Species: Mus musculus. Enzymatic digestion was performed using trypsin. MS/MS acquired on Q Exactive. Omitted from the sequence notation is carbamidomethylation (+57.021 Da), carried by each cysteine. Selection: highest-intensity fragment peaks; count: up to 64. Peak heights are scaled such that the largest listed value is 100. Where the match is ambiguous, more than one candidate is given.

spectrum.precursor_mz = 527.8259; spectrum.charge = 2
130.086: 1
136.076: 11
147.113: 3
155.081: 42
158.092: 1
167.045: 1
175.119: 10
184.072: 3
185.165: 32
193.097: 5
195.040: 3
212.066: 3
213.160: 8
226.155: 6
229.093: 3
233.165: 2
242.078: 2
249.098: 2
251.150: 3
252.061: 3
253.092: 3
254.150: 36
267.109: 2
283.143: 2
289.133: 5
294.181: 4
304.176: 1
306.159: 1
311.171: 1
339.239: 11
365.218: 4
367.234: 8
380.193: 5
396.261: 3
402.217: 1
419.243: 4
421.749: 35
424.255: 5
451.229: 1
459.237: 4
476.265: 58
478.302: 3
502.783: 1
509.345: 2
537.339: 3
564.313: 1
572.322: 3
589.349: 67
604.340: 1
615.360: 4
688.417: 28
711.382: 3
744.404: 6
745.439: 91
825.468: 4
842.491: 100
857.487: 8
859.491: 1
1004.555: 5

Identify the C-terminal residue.
Arginine (R).

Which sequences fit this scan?
  IVPGVIGLMR - 99%

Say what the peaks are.
175.119 y1, 306.159 y2, 419.243 y3, 476.265 y4, 589.349 y5, 688.417 y6, 745.439 y7, 842.491 y8, 421.749 y8^2, 213.160 b2, 367.234 b4, 158.092 y1-NH3, 289.133 y2-NH3, 402.217 y3-NH3, 459.237 y4-NH3, 572.322 y5-NH3, 825.468 y8-NH3, 185.165 a2, 339.239 a4, 155.081 int PG, 254.150 int VPG, 424.255 int PGVIG, 537.339 int PGVIGL
Another precursor seems to contribute: NNGAGYFLEHLAFK (3+, m/z 527.60): 147.113 y1, 229.093 b2, 294.181 y2, 365.218 y3, 478.302 y4, 615.360 y5, 744.404 y6, 857.487 y7, 1004.555 y8